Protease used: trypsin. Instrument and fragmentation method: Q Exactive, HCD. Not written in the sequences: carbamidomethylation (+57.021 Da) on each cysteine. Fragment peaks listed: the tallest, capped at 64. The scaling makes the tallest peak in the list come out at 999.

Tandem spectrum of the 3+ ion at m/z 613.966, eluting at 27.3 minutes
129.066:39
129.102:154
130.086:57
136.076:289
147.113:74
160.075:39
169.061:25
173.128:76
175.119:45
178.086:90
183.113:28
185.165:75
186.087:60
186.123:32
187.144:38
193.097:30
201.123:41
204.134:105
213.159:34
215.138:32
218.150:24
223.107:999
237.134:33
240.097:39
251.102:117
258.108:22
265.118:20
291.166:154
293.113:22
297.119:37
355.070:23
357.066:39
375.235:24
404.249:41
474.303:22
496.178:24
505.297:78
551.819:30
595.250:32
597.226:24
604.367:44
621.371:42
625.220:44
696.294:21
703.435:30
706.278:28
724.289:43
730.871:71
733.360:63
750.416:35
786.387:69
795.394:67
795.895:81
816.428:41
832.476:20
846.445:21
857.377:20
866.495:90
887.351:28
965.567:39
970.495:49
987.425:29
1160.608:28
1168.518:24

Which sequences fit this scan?
SYEGDADHVYVVTLSGK - almost certain, 99%

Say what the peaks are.
147.113 is y1, 204.134 is y2, 291.166 is y3, 404.249 is y4, 505.297 is y5, 604.367 is y6, 703.435 is y7, 866.495 is y8, 965.567 is y9, 551.819 is y10^2, 730.871 is y14^2, 795.394 is y15^2, 251.102 is b2, 129.102 is y1-18, 130.086 is y1-17, 186.123 is y2-18, 786.387 is y15-18^2, 223.107 is a2, 173.128 is internal-VT-28, 183.113 is internal-VT-18, 187.144 is internal-TL-28, 201.123 is internal-VT, 215.138 is internal-TL, 237.134 is internal-HV, 265.118 is internal-YE-28, 293.113 is internal-YE, 136.076 is Imm-Y, 795.895 is y15^2 13C

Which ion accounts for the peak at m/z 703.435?
At m/z 703.435 the ion is y7, which denotes the last 7 residues (VVTLSGK), charge 1+.

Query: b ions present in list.
b2.